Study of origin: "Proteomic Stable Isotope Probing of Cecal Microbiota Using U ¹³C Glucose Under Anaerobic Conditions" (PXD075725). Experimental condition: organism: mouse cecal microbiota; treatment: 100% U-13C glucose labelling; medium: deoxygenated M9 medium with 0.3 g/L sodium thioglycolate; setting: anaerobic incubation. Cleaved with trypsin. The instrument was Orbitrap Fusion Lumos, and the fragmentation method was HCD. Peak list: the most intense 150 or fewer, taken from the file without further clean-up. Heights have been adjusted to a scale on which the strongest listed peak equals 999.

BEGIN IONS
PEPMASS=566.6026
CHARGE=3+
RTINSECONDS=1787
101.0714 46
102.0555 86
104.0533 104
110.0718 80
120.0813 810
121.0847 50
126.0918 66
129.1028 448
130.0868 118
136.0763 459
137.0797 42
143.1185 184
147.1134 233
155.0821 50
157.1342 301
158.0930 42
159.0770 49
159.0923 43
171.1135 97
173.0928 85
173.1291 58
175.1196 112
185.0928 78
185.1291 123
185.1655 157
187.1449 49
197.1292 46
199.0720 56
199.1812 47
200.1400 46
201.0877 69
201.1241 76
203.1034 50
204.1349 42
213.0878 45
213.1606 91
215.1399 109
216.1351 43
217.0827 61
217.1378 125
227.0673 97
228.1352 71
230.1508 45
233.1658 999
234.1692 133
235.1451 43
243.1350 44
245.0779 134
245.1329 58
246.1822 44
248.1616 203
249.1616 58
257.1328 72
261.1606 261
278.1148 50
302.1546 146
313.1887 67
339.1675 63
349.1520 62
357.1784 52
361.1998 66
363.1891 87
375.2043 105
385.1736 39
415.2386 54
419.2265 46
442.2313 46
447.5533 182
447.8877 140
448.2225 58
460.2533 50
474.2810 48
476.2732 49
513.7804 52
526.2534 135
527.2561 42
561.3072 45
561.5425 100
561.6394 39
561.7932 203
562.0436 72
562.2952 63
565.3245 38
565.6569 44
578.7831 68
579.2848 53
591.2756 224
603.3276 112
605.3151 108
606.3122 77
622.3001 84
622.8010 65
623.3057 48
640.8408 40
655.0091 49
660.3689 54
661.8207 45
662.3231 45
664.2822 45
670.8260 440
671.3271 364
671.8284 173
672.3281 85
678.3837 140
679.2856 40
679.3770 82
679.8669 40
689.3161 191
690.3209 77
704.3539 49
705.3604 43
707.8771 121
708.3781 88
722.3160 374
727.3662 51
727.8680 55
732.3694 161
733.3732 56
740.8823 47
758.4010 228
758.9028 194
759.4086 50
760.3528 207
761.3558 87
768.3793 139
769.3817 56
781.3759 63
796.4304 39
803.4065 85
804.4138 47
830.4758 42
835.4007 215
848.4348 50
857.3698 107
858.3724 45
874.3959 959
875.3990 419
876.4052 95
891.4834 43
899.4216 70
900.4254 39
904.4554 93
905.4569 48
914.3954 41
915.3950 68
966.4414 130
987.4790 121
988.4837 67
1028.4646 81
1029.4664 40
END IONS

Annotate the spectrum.
a1 = 102.0555, Imm-M = 104.0533, y1-H2O = 129.1028, y1-NH3 = 130.0868, Imm-Y = 136.0763, Imm-Y iso1 = 137.0797, y1 = 147.1134, a2 = 217.0827, b2-H2O = 227.0673, b2 = 245.0779, y2 = 246.1822, y11 3+ = 447.5533, y11 3+ iso1 = 447.8877, y11 3+ iso2 = 448.2225, y4 = 476.2732, y9 2+ = 578.7831, y9 2+ iso1 = 579.2848, y5 = 605.3151, y10 2+ = 622.3001, y10 2+ iso1 = 622.8010, y10 2+ iso2 = 623.3057, y11-H2O 2+ = 661.8207, y11-H2O 2+ iso1 = 662.3231, y11 2+ = 670.8260, y11 2+ iso1 = 671.3271, y11 2+ iso2 = 671.8284, y11 2+ iso3 = 672.3281, y12 2+ = 727.3662, y12 2+ iso1 = 727.8680, y6 = 768.3793, y6 iso1 = 769.3817, b7-H2O = 781.3759, y7 = 899.4216, y7 iso1 = 900.4254, y8 = 1028.4646, y8 iso1 = 1029.4664

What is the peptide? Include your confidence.
1. EDLPSKEMYEETVK (probable, 95%)